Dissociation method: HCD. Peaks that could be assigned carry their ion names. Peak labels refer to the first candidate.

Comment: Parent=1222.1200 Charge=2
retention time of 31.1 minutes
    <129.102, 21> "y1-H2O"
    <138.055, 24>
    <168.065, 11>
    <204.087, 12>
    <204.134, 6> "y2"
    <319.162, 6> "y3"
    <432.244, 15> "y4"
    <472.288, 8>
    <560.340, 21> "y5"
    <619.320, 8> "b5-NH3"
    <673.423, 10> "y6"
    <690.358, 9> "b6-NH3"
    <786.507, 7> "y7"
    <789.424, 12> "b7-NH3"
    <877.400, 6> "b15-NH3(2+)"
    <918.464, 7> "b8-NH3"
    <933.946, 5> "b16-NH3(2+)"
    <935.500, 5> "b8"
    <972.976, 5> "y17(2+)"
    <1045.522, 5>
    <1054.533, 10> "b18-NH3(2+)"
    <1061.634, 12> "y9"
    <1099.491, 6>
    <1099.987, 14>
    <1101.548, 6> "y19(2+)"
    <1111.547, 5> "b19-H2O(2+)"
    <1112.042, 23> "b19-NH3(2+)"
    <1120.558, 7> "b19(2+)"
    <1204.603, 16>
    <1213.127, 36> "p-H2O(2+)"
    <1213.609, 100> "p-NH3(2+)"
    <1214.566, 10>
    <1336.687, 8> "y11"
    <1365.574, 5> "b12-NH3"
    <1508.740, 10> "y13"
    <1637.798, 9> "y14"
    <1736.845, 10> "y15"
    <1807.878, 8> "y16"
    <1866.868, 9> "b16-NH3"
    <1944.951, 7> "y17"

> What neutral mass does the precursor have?
It comes to 2442.225 Da, via (m/z − 1.00728) × 2.

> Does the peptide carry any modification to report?
Yes, record carbamidomethylation on C11.

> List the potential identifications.
QLKEHAVEGDC[+57.0215]DFQLLKLDGK
Chance of being right: 0.99
Could also be: none

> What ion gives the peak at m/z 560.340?
Assignment for m/z 560.340: y5, i.e. the last 5 residues (KLDGK), charge 1+.